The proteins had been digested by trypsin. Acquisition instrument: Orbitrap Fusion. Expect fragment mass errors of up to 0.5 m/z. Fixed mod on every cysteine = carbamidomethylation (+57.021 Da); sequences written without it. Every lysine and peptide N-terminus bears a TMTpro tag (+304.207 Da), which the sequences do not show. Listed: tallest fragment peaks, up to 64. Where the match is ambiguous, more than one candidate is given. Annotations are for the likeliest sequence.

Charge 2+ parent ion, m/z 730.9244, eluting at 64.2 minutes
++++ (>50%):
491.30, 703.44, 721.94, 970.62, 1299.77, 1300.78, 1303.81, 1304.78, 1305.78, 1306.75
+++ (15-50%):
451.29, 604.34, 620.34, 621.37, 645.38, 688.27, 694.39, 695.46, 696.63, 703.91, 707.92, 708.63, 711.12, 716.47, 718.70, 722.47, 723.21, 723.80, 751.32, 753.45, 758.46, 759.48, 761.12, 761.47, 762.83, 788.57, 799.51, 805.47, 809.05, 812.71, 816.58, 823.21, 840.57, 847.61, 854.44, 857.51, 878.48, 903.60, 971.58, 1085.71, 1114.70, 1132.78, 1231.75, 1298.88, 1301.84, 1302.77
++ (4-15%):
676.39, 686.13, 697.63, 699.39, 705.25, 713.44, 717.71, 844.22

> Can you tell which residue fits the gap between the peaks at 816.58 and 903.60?
The gap is 87.02, which matches serine (S), residue mass 87.03.

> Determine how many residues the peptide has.
11 residues.

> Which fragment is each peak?
491.30  b2
604.34  b3
645.38  y6
703.44  b4
721.94  parent-H2O++
758.46  y7
759.48  y7 iso1
816.58  b5
857.51  y8
903.60  b6
970.62  y9
971.58  y9 iso1
1085.71  y10
1114.70  b8-H2O
1132.78  b8

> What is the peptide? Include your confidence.
#1 ADLVLSTQPGR, probability 99%

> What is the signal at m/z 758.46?
Peak at m/z 758.46, assigned y7: the last 7 residues (LSTQPGR), charge 1+.

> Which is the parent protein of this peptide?
Amino acid transporter heavy chain SLC3A2 (EGK_06090, G7NCR8), residues 624 to 634; number of other genes with the same peptide: 1.

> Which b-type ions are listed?
b2, b3, b4, b5, b6 and b8.